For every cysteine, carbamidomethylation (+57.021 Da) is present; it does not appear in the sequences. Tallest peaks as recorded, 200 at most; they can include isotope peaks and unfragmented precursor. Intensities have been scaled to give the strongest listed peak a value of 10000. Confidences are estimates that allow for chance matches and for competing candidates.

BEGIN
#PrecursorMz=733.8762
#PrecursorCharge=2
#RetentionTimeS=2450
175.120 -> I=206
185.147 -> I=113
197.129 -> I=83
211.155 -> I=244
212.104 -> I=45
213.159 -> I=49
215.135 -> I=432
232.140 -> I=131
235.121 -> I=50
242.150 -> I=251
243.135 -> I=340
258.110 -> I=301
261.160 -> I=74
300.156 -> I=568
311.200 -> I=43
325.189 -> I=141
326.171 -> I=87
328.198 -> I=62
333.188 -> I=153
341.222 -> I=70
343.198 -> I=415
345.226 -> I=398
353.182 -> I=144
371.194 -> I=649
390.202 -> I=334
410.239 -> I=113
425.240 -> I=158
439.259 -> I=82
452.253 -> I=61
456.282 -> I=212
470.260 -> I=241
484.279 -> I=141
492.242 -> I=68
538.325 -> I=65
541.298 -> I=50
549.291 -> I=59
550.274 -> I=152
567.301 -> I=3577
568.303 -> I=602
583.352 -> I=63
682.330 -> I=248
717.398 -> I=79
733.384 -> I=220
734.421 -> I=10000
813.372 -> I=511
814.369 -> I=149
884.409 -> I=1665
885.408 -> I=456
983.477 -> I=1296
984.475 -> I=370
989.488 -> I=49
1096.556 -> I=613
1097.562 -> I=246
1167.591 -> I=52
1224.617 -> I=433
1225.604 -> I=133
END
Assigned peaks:
mz,ion
175.120,y1 +R
232.140,y2 +G
333.188,y3 +T
567.301,y5 +PH
682.330,y6 +D
813.372,y7 +M
884.409,y8 +A
983.477,y9 +V
492.242,y9++
1096.556,y10 +L
1167.591,y11 +A
1224.617,y12 +G
243.135,b2 +LE
300.156,b3 +G
371.194,b4 +A
484.279,b5 +L
583.352,b6 +V
549.291,y5-H2O
550.274,y5-NH3
353.182,b4-H2O
343.198,a4
456.282,a5
213.159,internal LV
235.121,internal PH
242.150,internal GAL
258.110,internal EGA
341.222,internal GALV
568.303,y5 13C
814.369,y7 13C
885.408,y8 13C
984.475,y9 13C
1097.562,y10 13C
Peptide candidates:
1. LEGALVAMDPHTGR (firm, 99%)
Mods: none
Precursor mass error: +2.1 ppm
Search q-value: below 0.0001
Source protein: Penicillin-binding protein 1A (BruAb1_0926, Q57DJ4)
Protein's organism: Brucella abortus
Residues whose order the peaks leave open: L1-E2, P10-H11

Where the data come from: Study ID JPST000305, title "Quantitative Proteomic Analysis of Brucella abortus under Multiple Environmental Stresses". The sample is from Brucella abortus. Sample details: strain: 104-M; material: cells. Digest: trypsin. Spectra were acquired on Q Exactive.